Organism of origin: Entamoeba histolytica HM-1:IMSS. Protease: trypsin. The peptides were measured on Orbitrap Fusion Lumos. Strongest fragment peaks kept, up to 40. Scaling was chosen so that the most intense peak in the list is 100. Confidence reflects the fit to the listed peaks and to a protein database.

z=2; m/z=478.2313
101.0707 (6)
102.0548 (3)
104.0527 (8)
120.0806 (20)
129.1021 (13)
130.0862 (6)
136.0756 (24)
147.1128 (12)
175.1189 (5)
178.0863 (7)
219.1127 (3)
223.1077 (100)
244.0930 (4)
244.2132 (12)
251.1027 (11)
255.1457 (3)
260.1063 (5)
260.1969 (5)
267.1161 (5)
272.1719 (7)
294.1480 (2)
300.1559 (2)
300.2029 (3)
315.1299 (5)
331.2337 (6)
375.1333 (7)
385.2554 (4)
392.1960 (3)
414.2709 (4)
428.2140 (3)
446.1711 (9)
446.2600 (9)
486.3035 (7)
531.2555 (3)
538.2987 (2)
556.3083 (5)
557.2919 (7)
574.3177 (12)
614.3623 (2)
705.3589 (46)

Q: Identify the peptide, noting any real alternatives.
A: SYMQDALK 0.99

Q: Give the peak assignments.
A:
mz,ion
147.1128,y1
260.1969,y2
331.2337,y3
446.2600,y4
574.3177,y5
705.3589,y6
251.1027,b2
129.1021,y1-H2O
130.0862,y1-NH3
556.3083,y5-H2O
557.2919,y5-NH3
223.1077,a2
244.0930,internal QD
260.1063,internal MQ
300.1559,internal DAL
315.1299,internal QDA
375.1333,internal MQD
428.2140,internal QDAL
446.1711,internal MQDA
101.0707,imm Q
104.0527,imm M
136.0756,imm Y

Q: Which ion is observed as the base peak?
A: What appears at m/z 223.1077 is a2, namely the first 2 residues (SY), charge 1+, minus CO.

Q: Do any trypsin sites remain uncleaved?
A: Missed sites: 0.

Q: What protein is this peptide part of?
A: Glycosyltransferase, putative (EHI_085980, C4M353), residues 1111 to 1118.

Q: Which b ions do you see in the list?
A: b2.